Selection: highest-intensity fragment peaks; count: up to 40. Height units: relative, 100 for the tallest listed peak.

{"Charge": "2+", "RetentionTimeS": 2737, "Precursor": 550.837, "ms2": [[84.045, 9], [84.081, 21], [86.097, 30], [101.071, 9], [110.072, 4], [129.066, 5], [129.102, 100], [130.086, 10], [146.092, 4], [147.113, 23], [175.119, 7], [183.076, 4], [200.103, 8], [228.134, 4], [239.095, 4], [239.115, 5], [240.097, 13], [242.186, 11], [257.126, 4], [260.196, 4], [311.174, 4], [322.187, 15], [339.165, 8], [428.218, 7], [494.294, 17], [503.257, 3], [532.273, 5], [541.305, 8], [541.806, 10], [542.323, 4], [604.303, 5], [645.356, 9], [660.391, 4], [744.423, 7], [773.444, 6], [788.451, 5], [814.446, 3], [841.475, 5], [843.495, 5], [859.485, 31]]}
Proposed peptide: LKAQEASLIK (prob. 99%)
Modifications: none
Calculated monoisotopic mass: 1099.6601 Da
Bond coverage: 6 of 9
Protein match: Centrosome-associated protein 350 (CEP350, Q5VT06)
Organism: Homo sapiens
Residues whose order the peaks leave open: E5-L8
Labelled peaks:
imm E-H2O	84.045
imm K-NH3	84.081
imm L/I	86.097
imm Q	101.071
y1-H2O	129.102
y1-NH3	130.086
y1	147.113
b2	242.186
y2	260.196
y6-NH3^2	322.187
y9^2	494.294
precursor-NH3^2	542.323
y6	660.391
y7	788.451
b8	841.475
y8	859.485

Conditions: Species listed for the study: Homo sapiens and Mus musculus. The protease here was trypsin. The experiment used Q Exactive as its mass spectrometer.